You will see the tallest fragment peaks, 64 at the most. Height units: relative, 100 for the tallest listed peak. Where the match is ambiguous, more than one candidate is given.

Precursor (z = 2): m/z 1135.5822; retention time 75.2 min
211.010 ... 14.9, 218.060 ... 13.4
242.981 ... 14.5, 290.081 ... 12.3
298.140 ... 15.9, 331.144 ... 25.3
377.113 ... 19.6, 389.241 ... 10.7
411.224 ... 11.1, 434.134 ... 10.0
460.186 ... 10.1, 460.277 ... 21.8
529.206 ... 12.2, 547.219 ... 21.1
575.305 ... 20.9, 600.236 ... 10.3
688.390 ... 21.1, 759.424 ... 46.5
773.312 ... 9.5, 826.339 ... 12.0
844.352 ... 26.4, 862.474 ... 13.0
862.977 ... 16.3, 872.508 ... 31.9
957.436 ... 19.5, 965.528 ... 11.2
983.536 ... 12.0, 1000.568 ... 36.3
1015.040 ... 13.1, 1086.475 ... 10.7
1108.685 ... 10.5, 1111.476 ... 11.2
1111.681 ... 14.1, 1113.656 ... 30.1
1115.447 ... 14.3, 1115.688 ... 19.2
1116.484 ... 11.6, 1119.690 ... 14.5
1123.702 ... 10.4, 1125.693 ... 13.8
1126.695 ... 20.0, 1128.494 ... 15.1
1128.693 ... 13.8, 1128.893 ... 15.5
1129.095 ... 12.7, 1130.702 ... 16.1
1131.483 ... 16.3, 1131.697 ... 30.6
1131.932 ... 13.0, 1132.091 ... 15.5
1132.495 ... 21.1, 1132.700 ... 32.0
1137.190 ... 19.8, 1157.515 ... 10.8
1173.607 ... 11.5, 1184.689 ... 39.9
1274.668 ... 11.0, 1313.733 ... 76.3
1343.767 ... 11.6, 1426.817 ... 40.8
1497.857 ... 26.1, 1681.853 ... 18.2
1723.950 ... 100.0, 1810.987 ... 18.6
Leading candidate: LGC(cam)ESPEAIEALQIALDALEK
Assignment confidence: 0.99
Could also be: none
Chemical formula: C98H164N24O35S
Precursor mass error: -0.6 ppm
Bonds covered: 15 of 20
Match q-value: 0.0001
Taxon: Synechocystis sp.
Order not shown by the fragments: L1-C3, P6-E7, L19-K21
Annotated peaks:
218.060,int GC(cam)
290.081,int C(cam)E
298.140,int PEA
331.144,b3
377.113,int C(cam)ES
389.241,y3
411.224,int PEAI
434.134,int GC(cam)ES
460.186,b4
460.277,y4
529.206,b5-H2O
547.219,b5
575.305,y5
688.390,y6
759.424,y7
773.312,b7
826.339,b8-H2O
844.352,b8
862.474,y16^2+
862.977,y16^2+ isotope
872.508,y8
957.436,b9
983.536,y9-NH3
1000.568,y9
1086.475,b10
1113.656,y10
1157.515,b11
1184.689,y11
1313.733,y12
1426.817,y13
1497.857,y14
1723.950,y16
1810.987,y17

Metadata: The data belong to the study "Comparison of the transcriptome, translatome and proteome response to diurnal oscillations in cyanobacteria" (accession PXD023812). The sample was obtained from Synechocystis sp. PCC 6803 substr. GT-I. Sample details: strain: PCC 6803 substrain GT-I; material: cells; medium: BG-11; setting: turbidostat photobioreactor, artificial day-night light regime, 7% CO2. Digestion of the proteins employed trypsin. Instrument: Q Exactive HF (fragmentation by HCD).